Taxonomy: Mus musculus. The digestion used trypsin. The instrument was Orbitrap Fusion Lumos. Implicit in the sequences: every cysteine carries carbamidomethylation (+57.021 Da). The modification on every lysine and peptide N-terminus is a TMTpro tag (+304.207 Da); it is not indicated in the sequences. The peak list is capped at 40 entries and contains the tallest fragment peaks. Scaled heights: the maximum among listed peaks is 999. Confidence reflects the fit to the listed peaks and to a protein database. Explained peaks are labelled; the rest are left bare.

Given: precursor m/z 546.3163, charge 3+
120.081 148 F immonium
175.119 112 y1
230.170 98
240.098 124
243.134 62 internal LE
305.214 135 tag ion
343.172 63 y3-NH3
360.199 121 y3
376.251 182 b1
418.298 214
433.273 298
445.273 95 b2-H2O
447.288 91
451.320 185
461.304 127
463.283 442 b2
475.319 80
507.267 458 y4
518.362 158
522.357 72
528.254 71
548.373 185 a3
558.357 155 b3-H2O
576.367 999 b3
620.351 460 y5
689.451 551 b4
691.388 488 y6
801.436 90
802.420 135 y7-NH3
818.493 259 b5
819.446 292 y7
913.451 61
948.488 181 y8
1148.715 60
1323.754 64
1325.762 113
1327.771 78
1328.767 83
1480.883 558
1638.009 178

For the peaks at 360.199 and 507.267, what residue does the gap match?
The residue matching the gap of 147.068 is phenylalanine (F), residue mass 147.068.

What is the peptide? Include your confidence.
#1 ASLLEQALFNAR [99%]

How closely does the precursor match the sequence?
From the calculated m/z, 546.3162, an error of +0.1 ppm follows.

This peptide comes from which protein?
Microtubule-actin cross-linking factor 1, isoforms 6/7 (Macf1, Q69ZZ9), residues 1367 to 1378.